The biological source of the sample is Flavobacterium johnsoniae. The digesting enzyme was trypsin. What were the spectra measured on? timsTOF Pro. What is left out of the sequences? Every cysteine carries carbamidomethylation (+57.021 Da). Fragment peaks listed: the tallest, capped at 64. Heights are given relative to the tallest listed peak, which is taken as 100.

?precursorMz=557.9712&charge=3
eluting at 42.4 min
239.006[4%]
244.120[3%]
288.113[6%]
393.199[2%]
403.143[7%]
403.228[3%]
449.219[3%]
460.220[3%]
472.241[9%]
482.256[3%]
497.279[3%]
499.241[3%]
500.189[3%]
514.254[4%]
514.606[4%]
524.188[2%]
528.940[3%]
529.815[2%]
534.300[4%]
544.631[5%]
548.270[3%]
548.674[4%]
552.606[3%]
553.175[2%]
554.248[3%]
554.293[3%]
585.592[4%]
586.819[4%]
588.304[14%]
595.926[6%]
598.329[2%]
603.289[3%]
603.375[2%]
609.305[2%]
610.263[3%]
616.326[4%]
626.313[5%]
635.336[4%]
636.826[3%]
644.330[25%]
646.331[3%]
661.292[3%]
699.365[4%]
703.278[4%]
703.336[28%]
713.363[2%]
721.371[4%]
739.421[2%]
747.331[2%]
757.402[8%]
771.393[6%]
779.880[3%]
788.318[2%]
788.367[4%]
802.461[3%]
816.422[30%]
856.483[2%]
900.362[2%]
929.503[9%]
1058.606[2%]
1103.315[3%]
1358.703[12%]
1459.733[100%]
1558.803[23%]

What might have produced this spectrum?
IVTADDKLIDGQVER [0.99]

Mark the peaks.
y13 (1459.733); y7 (816.422); y6 (703.336); y11²⁺ (644.330); y14 (1558.803); y5 (588.304); y12 (1358.703); y8 (929.503); int(DDKL) (472.241); int(TADD) (403.143); y14-NH3²⁺ (771.393); y13-H2O²⁺ (721.371); y10²⁺ (586.819); b12²⁺ (635.336); y4-NH3 (514.254); y3 (403.228); b5-H2O (482.256); b8 (856.483)

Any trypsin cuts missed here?
The missed-cleavage count is 1, with no cut after K7.